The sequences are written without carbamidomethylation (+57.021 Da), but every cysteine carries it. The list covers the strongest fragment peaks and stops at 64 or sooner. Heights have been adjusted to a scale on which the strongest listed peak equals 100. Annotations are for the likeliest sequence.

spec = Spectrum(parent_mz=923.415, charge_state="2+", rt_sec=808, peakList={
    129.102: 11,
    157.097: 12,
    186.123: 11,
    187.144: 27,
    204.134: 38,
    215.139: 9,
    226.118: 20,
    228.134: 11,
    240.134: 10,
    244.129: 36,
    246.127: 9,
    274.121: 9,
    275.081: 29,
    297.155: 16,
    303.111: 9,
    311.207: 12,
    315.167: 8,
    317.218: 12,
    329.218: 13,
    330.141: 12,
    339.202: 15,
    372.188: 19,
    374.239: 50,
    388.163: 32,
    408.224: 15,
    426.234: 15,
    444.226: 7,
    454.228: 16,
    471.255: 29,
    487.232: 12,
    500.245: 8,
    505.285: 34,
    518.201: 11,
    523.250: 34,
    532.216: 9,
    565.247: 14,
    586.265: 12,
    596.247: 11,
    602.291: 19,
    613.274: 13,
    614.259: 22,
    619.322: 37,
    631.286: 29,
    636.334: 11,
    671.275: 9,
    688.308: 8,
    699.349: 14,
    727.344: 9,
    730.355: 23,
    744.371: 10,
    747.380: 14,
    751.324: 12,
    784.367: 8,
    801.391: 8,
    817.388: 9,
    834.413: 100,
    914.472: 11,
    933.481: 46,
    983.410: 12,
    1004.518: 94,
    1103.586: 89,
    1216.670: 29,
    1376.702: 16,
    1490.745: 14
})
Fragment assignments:
565.247 → y5
751.324 → y6 +W
983.410 → y8 +TM
215.139 → b2 +TL
129.102 → y1-18
187.144 → a2
Candidates:
- TLEGEFSVTMWSSDEK, probability 90%
Theoretical neutral mass: 1844.8138 Da
Cleavages seen: 4 of 15
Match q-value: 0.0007
Measured neutral mass: 1844.815 Da
Residues the ladder does not order: T1-L2, E3-V8, T9-M10, S12-K16

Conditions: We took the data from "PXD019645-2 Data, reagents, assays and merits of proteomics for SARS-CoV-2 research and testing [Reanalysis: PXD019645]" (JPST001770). Peptides were produced with trypsin as the protease. Instrument used: Orbitrap Fusion Lumos.